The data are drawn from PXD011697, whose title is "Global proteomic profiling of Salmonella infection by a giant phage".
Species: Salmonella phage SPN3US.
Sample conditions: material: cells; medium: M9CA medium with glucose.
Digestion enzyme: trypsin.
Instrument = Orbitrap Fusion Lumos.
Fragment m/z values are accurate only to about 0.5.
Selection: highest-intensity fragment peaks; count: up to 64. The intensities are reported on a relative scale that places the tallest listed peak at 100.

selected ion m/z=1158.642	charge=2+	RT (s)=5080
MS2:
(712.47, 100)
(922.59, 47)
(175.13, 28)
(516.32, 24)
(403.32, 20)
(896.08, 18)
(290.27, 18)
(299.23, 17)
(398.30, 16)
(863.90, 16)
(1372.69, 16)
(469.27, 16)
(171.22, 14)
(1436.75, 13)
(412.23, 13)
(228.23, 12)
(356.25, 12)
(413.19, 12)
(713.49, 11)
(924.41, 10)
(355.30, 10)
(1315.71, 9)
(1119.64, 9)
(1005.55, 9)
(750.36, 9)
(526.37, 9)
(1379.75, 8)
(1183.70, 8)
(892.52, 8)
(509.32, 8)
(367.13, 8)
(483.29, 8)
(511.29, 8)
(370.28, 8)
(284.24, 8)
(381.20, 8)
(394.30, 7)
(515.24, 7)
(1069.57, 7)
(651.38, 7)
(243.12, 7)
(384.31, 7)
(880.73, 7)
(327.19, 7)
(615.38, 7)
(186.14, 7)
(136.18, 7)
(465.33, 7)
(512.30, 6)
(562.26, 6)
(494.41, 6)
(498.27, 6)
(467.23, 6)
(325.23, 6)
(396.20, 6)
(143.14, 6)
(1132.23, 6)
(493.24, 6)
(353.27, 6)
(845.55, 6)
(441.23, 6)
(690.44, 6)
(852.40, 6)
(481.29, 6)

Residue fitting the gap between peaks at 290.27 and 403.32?
Subtraction gives 113.05, which matches the residue mass of leucine or isoleucine (L/I) (113.08).

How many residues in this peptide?
It contains 23 residues.

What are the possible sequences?
AVINAGPGSLGPVNM[Oxidation]PIPVIIDR
ID confidence: near certain, 99%

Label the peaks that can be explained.
- a2, 143.14
- b2, 171.22
- y1, 175.13
- b3, 284.24
- y2, 290.27
- a4, 370.28
- b4-NH3, 381.20
- b4, 398.30
- y3, 403.32
- a5, 441.23
- b5, 469.27
- b6-NH3, 509.32
- y4, 516.32
- b6, 526.37
- y5, 615.38
- y12++, 690.44
- y6, 712.47
- y6 isotope, 713.49
- b9-NH3, 750.36
- y17++, 896.08
- y8, 922.59
- y18++, 924.41
- y9, 1069.57
- y10, 1183.70
- y12, 1379.75
- y13, 1436.75

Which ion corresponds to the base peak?
m/z: 712.47 | Ion: y6 | Description: the last 6 residues (PVIIDR), charge 1+

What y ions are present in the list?
y1, y2, y3, y4, y5, y6, y8, y9, y10, y12, y13, y17 and y18.

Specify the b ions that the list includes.
b2, b3, b4, b5 and b6.

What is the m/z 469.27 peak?
That's b5 at m/z 469.27, in other words the first 5 residues (AVINA), charge 1+.